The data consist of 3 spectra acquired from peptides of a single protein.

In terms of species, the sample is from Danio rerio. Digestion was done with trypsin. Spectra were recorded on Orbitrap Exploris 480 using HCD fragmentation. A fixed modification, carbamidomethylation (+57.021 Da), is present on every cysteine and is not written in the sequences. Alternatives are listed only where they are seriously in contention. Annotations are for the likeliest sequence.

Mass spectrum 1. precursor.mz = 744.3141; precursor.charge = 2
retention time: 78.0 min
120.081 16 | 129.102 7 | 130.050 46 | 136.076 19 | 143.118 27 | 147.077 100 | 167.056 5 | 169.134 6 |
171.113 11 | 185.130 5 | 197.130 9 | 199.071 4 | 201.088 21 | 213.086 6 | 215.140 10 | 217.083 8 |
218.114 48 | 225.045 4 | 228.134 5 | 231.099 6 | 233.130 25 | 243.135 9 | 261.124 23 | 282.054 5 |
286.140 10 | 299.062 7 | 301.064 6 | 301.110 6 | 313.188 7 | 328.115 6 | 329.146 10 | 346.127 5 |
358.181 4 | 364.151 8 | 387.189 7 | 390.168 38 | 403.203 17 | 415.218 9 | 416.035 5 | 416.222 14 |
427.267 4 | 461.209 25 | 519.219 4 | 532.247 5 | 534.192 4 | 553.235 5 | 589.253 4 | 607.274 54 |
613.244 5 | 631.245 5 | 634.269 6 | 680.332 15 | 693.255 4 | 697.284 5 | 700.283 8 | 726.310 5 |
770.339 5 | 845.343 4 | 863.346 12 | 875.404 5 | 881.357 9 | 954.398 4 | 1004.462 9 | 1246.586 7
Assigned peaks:
147.077	y1
218.114	y2
607.274	y5
770.339	y6
171.113	b2
286.140	b3
387.189	b4
881.357	b8
130.050	y1-NH3
201.088	y2-NH3
329.146	y3-H2O
613.244	b6-H2O
700.283	b7-H2O
863.346	b8-H2O
143.118	a2
199.071	DT-H2O internal
213.086	TE-H2O internal
217.083	DT internal
231.099	TE internal
233.130	YP-CO internal
261.124	YP internal
328.115	DTE-H2O internal
346.127	DTE internal
364.151	YEA internal
390.168	PYE internal
553.235	YPYE internal
136.076	Y immonium
Call: GLDTEDSYPYEAQ
Posterior probability: 99%

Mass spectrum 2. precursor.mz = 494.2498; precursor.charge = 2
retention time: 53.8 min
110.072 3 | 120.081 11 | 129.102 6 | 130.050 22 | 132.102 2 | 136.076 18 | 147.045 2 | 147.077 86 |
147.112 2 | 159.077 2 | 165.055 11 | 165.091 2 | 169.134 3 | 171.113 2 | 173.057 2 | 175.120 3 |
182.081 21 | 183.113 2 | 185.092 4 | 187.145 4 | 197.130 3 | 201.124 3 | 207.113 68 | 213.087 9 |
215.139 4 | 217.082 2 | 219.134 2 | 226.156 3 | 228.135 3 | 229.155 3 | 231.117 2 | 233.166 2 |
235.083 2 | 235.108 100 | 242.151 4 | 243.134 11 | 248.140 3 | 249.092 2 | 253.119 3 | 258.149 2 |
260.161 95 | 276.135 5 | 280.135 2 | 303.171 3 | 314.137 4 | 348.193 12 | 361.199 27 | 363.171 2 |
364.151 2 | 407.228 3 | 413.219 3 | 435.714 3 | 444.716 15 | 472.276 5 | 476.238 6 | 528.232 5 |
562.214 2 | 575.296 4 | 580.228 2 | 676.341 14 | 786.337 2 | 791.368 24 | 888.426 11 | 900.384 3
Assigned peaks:
175.120	y1
361.199	y2
575.296	y4
676.341	y5
791.368	y6
888.426	y7
444.716	y7++
197.130	b2
435.714	y7-H2O++
169.134	a2
Call: VPDTVDWR
Posterior probability: 99%

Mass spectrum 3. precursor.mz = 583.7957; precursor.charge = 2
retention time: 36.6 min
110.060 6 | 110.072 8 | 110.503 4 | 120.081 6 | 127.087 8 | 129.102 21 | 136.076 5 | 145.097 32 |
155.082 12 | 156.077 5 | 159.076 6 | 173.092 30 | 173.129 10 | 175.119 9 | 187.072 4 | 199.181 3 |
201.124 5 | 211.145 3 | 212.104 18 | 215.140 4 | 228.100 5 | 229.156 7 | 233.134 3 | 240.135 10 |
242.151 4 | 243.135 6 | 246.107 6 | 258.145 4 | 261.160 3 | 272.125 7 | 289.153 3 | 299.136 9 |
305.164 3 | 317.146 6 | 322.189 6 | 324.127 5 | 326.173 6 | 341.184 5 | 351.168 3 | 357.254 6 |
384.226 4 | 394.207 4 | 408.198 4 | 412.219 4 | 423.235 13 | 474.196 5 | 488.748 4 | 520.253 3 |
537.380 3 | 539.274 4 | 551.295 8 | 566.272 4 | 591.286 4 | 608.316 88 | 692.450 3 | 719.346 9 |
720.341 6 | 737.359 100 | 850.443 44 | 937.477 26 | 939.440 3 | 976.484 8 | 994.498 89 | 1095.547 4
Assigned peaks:
175.119	y1
322.189	y2
423.235	y3
551.295	y4
608.316	y5
737.359	y6
850.443	y7
937.477	y8
994.498	y9
1095.547	y10
173.092	b2
317.146	b4
305.164	y2-NH3
591.286	y5-NH3
719.346	y6-H2O
976.484	y9-H2O
488.748	y9-H2O++
539.274	y10-H2O++
155.082	b2-H2O
212.104	b3-H2O
299.136	b4-H2O
412.219	b5-H2O
145.097	a2
289.153	a4
159.076	TG internal
173.129	SL-CO internal
187.072	EG internal
201.124	SL internal
215.140	LE-CO internal
228.100	TGS-H2O internal
240.135	GSL-H2O internal
243.135	LE internal
246.107	TGS internal
258.145	GSL internal
120.081	F immonium
Call: ATGSLEGQTFR
Posterior probability: 99%

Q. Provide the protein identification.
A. Cathepsin L.1 isoform X1 (ctsl.1, A0A8M2B577).

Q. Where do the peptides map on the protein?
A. VPDTVDWR (118-125), ATGSLEGQTFR (147-157), GLDTEDSYPYEAQ (199-211).

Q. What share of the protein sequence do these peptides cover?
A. Coverage 10% (32/334 residues).